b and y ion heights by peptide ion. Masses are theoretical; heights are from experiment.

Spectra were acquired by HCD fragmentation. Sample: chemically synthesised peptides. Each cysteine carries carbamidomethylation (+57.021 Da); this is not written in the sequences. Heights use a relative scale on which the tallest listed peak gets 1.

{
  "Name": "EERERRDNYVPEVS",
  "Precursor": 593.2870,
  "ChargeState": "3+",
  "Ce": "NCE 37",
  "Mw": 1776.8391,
  "MZ": [106.05, 205.12, 415.19, 428.72, 431.21, 486.24, 543.26, 544.24, 624.79, 674.32, 700.34, 722.85, 787.37, 836.91, 856.44],
  "I": [0.29, 0.24, 0.09, 0.09, 0.10, 0.12, 0.14, 0.07, 0.38, 0.58, 0.06, 0.15, 1.00, 0.02, 0.02],
  "ann": ["y1", "y2", "b3", "b6++", "y4", "b7++", "b8++", "b4", "b9++", "b10++", "b5", "b11++", "b12++", "b13++", "b6"]
}

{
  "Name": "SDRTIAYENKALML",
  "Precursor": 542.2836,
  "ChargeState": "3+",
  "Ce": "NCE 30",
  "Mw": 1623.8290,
  "MZ": [132.10, 263.14, 460.22, 573.30, 589.79, 625.31, 644.34, 681.85, 689.40, 747.37, 807.40, 818.44, 936.44, 1050.49],
  "I": [1.00, 0.20, 0.14, 0.26, 0.11, 0.63, 0.83, 0.58, 0.18, 0.21, 0.39, 0.11, 0.20, 0.13],
  "ann": ["y1", "y2", "b4", "b5", "b10++", "b11++", "b6", "b12++", "y6", "b13++", "b7", "y7", "b8", "b9"]
}

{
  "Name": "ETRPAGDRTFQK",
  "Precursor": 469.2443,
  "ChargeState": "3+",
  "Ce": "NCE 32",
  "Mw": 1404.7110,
  "MZ": [147.11, 231.10, 275.17, 340.20, 387.20, 397.71, 422.24, 426.22, 442.22, 461.74, 492.75, 510.27, 523.29, 555.29, 566.28, 588.32, 612.31, 630.31, 638.84, 727.34, 851.44, 922.47, 984.49, 1019.53],
  "I": [0.34, 0.01, 0.03, 0.11, 0.22, 0.01, 0.04, 0.31, 0.21, 0.07, 0.28, 0.30, 0.04, 0.01, 1.00, 0.02, 0.02, 0.99, 0.26, 0.20, 0.04, 0.02, 0.01, 0.02],
  "ann": ["y1", "b2", "y2", "y5++", "b3", "y6++", "y3", "y7++", "b8++", "y8++", "b9++", "y9++", "y4", "b5", "b10++", "y10++", "b6", "b11++", "y11++", "b7", "y7", "y8", "b9", "y9"]
}

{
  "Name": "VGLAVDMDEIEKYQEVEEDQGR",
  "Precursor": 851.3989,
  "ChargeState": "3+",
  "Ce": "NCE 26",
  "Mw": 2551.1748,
  "MZ": [175.12, 270.18, 341.22, 360.20, 440.29, 475.23, 604.27, 733.31, 811.89, 832.38, 876.41, 933.92, 961.42, 999.44, 1056.95, 1089.48, 1106.49, 1142.01, 1172.55, 1227.06, 1252.54, 1380.64],
  "I": [0.09, 0.32, 0.41, 0.12, 0.09, 0.08, 0.12, 0.23, 0.16, 0.25, 0.21, 0.40, 0.12, 0.27, 1.00, 0.14, 0.74, 0.67, 0.10, 0.11, 0.12, 0.08],
  "ann": ["y1", "b3", "b4", "y3", "b5", "y4", "y5", "y6", "y13++", "y7", "y14++", "y15++", "y8", "y16++", "y17++", "y9", "y18++", "y19++", "b11", "y21++", "y10", "y11"]
}

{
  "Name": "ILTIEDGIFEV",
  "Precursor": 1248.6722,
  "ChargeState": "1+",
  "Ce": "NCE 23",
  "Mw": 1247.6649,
  "MZ": [570.35, 679.33, 685.38, 742.40, 808.37, 855.48, 1002.55, 1131.59],
  "I": [0.07, 0.15, 0.22, 0.58, 0.28, 1.00, 0.41, 0.57],
  "ann": ["b5", "y6", "b6", "b7", "y7", "b8", "b9", "b10"]
}